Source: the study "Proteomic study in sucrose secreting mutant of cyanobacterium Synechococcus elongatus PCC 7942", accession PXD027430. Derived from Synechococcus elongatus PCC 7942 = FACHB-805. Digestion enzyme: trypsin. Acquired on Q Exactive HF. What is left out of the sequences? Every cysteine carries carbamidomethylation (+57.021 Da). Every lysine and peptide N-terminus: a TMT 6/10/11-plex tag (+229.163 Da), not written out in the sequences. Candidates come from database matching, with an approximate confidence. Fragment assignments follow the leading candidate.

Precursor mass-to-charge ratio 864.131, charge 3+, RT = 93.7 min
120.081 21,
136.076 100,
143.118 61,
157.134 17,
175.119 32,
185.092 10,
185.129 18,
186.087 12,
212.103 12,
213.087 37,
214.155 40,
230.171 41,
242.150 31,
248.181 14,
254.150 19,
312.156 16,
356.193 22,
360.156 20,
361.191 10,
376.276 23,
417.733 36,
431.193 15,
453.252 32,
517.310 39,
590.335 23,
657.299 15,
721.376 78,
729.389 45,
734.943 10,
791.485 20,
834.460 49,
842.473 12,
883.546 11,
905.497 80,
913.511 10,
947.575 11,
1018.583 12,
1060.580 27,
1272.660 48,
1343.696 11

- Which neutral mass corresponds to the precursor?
  2589.371 Da, where the mass equals 3 times (m/z − 1.00728).

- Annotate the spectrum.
  b7 (905.50); b5 (721.38); b6 (834.46); y12 (1272.66); y7 (729.39); intact tag (230.17); y5 (517.31); int(PD) (213.09); y1 (175.12); int(ALG) (242.15); y10 (1060.58); b4 (590.34); y7-H2O^2 (356.19); imm(F) (120.08); int(PDF) (360.16); int(LA) (185.13); int(LA-CO) (157.13); int(PDV) (312.16); int(APDF) (431.19); b8 (1018.58); y8 (842.47); y13 (1343.70); int(PD-CO) (185.09); y9 (913.51)

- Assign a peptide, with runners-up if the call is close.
  TASTMLALGTAAPDFALPDVVSGR (prob. 99%)

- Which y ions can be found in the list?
  y1, y5, y7, y8, y9, y10, y12 and y13.

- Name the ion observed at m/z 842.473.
  For m/z 842.473, the assignment is y8: the last 8 residues (LPDVVSGR), charge 1+.